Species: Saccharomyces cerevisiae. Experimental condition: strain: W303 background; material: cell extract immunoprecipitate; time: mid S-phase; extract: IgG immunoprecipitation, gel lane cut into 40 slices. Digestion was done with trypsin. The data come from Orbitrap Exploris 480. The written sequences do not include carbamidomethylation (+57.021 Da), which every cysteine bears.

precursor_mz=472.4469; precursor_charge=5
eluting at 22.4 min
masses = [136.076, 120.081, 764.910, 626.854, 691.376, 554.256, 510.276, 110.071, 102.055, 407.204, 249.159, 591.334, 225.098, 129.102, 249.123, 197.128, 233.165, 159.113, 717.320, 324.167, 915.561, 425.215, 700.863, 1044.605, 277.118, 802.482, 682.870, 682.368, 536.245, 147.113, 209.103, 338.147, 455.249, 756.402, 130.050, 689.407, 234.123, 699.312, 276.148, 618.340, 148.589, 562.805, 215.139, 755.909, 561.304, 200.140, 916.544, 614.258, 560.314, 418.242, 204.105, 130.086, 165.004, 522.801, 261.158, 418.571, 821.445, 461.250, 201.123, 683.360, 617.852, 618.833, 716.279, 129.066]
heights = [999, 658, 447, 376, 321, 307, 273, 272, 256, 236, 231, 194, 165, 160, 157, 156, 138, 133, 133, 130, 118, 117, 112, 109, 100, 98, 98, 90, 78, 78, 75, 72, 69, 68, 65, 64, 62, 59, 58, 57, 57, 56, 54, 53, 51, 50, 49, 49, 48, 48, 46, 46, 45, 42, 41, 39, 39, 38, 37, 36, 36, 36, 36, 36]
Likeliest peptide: HSVTEYIFEAHEIIKREEK - 0.99
PTMs: none
Molecular formula: C106H164N28O33
Monoisotopic mass: 2357.2016 Da
Precursor mass error: -1.5 ppm
Share of listed intensity explained: 82%
Bond coverage: 14 of 18
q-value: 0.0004
Neutral mass: 2357.198 Da
Peak assignments: 147.113 is y(1), 561.304 is y(4), 802.482 is y(6), 915.561 is y(7), 1044.605 is y(8), 522.801 is y(8)^2+, 591.334 is y(9)^2+, 626.854 is y(10)^2+, 418.242 is y(10)^3+, 691.376 is y(11)^2+, 461.250 is y(11)^3+, 764.910 is y(12)^2+, 510.276 is y(12)^3+, 821.445 is y(13)^2+, 225.098 is b(2), 324.167 is b(3), 425.215 is b(4), 554.256 is b(5), 717.320 is b(6), 129.102 is y(1)-H2O, 130.086 is y(1)-NH3, 617.852 is y(10)-H2O^2+, 618.340 is y(10)-NH3^2+, 682.368 is y(11)-H2O^2+, 682.870 is y(11)-NH3^2+, 755.909 is y(12)-H2O^2+, 756.402 is y(12)-NH3^2+, 407.204 is b(4)-H2O, 204.105 is b(4)-H2O^2+, 536.245 is b(5)-H2O, 699.312 is b(6)-H2O, 201.123 is int. VT, 209.103 is int. AH, 233.165 is int. IF-CO, 249.123 is int. FE-CO, 261.158 is int. IF, 277.118 is int. FE, 338.147 is int. EAH, 102.055 is immonium E, 110.071 is immonium H, 120.081 is immonium F, 136.076 is immonium Y